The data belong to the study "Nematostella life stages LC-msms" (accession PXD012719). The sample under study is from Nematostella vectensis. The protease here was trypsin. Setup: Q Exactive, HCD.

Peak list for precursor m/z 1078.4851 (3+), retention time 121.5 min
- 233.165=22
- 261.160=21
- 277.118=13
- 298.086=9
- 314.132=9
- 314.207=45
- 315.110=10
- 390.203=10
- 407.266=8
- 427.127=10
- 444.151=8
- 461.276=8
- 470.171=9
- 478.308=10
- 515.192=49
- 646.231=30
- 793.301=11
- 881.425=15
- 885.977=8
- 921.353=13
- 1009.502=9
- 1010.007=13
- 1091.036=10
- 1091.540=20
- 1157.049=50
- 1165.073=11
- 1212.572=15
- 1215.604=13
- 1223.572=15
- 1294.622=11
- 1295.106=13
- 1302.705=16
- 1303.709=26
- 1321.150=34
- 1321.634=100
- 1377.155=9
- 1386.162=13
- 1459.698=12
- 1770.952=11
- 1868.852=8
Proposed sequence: [+57.0215]-C[+57.0215]PEAMFQPSFLGMESAGIHETTYNSIMK (confidence 40%); else another sequence or form (confidence 60%)
Matched peaks: 1223.572 [y10], 1868.852 [y17], 1157.049 [y21++], 1294.622 [y23++], 315.110 [b2], 444.151 [b3], 515.192 [b4], 646.231 [b5], 793.301 [b6], 921.353 [b7], 1212.572 [y22-NH3++]